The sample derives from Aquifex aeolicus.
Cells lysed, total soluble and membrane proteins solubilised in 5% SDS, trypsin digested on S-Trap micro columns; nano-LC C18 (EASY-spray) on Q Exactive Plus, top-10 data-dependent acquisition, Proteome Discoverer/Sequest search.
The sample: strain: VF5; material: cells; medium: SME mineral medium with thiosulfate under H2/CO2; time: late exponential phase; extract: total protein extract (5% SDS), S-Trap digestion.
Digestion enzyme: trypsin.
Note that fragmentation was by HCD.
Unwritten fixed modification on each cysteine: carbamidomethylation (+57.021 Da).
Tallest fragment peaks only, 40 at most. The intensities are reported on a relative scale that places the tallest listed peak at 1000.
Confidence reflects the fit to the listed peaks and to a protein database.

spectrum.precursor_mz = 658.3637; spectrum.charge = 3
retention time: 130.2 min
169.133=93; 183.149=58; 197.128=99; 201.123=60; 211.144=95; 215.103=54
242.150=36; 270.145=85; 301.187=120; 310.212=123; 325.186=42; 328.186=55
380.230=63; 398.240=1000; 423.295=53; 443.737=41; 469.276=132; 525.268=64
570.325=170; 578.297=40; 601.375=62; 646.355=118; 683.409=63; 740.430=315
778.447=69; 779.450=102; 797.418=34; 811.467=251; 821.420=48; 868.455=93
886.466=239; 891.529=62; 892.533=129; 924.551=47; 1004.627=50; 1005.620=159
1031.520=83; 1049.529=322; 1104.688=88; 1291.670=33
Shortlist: {"EVDKPVFAYIAGITAPPGK": "99%"}
Formula: C93H145N21O26 | Calculated mass: 1972.0670 Da | Error: +1.2 ppm | Explained intensity: 72% | Source protein: Succinate--CoA ligase [ADP-forming] subunit alpha (sucD, O67547) | Position in protein: 227-245 | Species: Aquifex aeolicus | Measured neutral mass: 1972.069 Da
Labelled peaks:
301.187	y_3
398.240	y_4
469.276	y_5
570.325	y_6
683.409	y_7
740.430	y_8
811.467	y_9
924.551	y_10
886.466	b_8
443.737	b_8++
1049.529	b_9
525.268	b_9++
380.230	y_4-H2O
797.418	b_7-H2O
868.455	b_8-H2O
1031.520	b_9-H2O
201.123	a_2
169.133	PV-CO internal
197.128	PV internal
215.103	VD internal
242.150	IAG internal
270.145	TAP internal
578.297	PVFAY internal